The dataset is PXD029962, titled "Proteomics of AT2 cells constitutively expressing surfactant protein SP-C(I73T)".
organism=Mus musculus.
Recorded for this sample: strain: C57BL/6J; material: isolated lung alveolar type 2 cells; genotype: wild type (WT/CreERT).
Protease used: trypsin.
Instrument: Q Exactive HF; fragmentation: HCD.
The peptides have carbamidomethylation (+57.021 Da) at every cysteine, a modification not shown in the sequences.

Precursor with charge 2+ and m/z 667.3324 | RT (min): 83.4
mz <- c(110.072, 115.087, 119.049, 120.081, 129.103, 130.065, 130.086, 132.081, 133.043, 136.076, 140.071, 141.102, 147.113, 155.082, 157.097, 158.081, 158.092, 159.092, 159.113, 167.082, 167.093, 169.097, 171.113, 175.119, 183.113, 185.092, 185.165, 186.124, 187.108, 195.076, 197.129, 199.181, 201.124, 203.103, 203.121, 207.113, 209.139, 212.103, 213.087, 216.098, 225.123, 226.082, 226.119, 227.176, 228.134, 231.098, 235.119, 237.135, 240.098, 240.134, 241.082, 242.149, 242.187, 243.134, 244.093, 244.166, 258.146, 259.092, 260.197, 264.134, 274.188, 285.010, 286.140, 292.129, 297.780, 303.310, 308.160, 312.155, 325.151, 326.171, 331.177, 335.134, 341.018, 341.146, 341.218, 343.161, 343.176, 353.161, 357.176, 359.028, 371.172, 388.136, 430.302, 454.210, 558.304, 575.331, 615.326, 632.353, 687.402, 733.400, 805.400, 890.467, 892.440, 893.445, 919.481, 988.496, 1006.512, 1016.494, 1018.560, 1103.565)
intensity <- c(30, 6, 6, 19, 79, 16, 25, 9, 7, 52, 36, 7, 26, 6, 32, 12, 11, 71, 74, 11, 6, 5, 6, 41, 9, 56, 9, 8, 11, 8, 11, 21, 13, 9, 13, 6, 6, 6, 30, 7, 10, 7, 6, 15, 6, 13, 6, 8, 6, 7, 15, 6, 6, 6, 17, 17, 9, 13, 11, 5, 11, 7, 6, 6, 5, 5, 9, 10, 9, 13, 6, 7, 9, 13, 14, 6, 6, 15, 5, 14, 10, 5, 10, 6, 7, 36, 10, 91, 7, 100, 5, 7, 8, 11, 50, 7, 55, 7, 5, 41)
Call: ETPSWTGPGFVR
Reliability: confident
Competing matches: nothing close
Formula: C61H88N16O18 | Calculated monoisotopic mass: 1332.6463 Da | Precursor mass error: +3.0 ppm | Intensity explained: 39% | Neutral mass: 1332.650 Da | Order not fixed by the main ion series: E1-T2, P8-F10
Assigned peaks: 175.119 = y1, 274.188 = y2, 575.331 = y5, 632.353 = y6, 733.400 = y7, 919.481 = y8, 1006.512 = y9, 1103.565 = y10, 231.098 = b2, 158.092 = y1-NH3, 558.304 = y5-NH3, 615.326 = y6-NH3, 988.496 = y9-H2O, 213.087 = b2-H2O, 203.103 = a2, 212.103 = internal-GPG, 286.140 = internal-TPS, 353.161 = internal-PSW-H2O, 371.172 = internal-PSW, 120.081 = F immonium, 159.092 = W immonium